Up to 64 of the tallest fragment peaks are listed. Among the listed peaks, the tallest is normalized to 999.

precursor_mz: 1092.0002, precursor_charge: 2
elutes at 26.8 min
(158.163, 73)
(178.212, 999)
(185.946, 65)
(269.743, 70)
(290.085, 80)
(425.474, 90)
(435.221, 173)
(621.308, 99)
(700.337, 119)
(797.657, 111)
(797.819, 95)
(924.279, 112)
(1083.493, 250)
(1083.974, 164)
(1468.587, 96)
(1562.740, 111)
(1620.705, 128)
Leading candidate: VGATSFHSTC[+57.0215]QSNGKWSNSK, low
What each peak is:
y4+ 435.221
y5+ 621.308
y14+ 1620.705
b7+ 700.337
precursor-NH3++ 1083.493

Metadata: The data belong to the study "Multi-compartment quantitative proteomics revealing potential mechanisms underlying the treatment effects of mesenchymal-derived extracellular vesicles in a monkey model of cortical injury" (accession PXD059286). Sample origin: Macaca mulatta. Conditions of this sample: material: depleted plasma; health: cortical injury of primary motor cortex; time: 14 days after injury (before second infusion). Enzymatic digestion was performed using trypsin. The fragmentation method was HCD, and the measurements were made on Orbitrap Fusion Lumos.